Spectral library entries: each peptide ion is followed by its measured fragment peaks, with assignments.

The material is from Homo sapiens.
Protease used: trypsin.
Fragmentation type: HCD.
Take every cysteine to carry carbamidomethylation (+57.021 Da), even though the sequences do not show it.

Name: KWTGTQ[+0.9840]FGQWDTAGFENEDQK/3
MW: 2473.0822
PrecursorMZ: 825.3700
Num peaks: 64
120.081 30 immonium F
129.102 26 y1-H2O+
130.065 17
132.081 11
136.076 5
147.113 7 y1+
159.092 46 immonium W
170.060 4
177.102 5
185.165 6
186.086 10 internal GQ
201.123 16
213.160 6
226.083 5 internal EN-H2O
229.118 5
244.093 14 internal EN
257.160 5 y2-H2O+
258.144 13 y2-NH3+
275.171 13 y2+
285.088 6
288.135 4 internal WT
302.113 6 internal WD
312.177 12
315.180 5 b2+
327.201 5
333.156 6 internal FGQ
385.152 4
390.199 11 y3+
442.278 11
519.238 6 y4+
633.286 29 y5+
634.272 5
685.328 4 b6-H2O+
703.340 7 b6+
710.318 4 b12-H2O++
719.324 7 b12++
744.316 6 y6-H2O+
762.324 33 y6+
763.313 5
806.378 4
814.412 4
815.377 13
815.884 19
816.904 11
850.413 14 b7+
851.434 5
865.364 16
871.406 5
888.508 4
907.430 6 b8+
909.397 23 y7+
966.414 100 y8+
978.441 5 b17++
1035.492 37 b9+
1037.468 31 y9+
1038.455 17
1138.497 23 y10+
1139.514 5
1147.502 6
1171.435 12
1191.649 5
1192.650 31
1221.566 7 b10+
1253.537 13 y11+
ID confidence: confident

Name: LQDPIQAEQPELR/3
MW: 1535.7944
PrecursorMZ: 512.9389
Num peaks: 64
129.066 18
131.118 8
155.082 12
158.093 8 y1-NH3+
173.092 12 internal AE-CO
175.119 36 y1+
182.093 5
183.077 10 internal AE-H2O
183.150 25 internal PI-CO
184.061 5
185.093 5 internal DP-CO
196.061 5
199.108 7 internal PE-CO
200.104 6 internal QA
201.087 22 internal AE
211.144 15 internal PI
213.087 11 internal DP
225.124 11 b2-NH3+
227.103 13 internal PE
228.171 6
240.098 21 internal EQ-H2O
242.150 21 b2+
244.093 11 internal QD
257.653 17 y4++
258.110 6 internal EQ
270.163 23
271.177 9 y2-NH3+
284.161 7
288.203 100 y2+
298.176 8
308.161 4
310.213 5
311.136 8 internal QAE-H2O
312.119 5
312.678 8 y5-H2O++
324.119 5
326.172 20 internal DPI
329.146 9 internal QAE
338.135 5
339.203 23 internal PIQ
340.150 6 b3-NH3+
348.190 5
357.177 31 b3+
369.141 12
399.235 4 y3-H2O+
409.210 5
410.241 6 internal PIQA
417.246 14 y3+
426.236 6 a4+
437.204 12 b4-NH3+
439.195 4
454.230 29 b4+
497.272 10 y4-NH3+
539.322 7 a5+
550.294 5
567.313 38 b5+
624.349 13 y5-H2O+
625.333 23 y5-NH3+
642.359 30 y5+
695.374 20 b6+
753.393 5 y6-H2O+
766.411 10 b7+
771.401 16 y6+
842.439 18 y7+
ID confidence: confident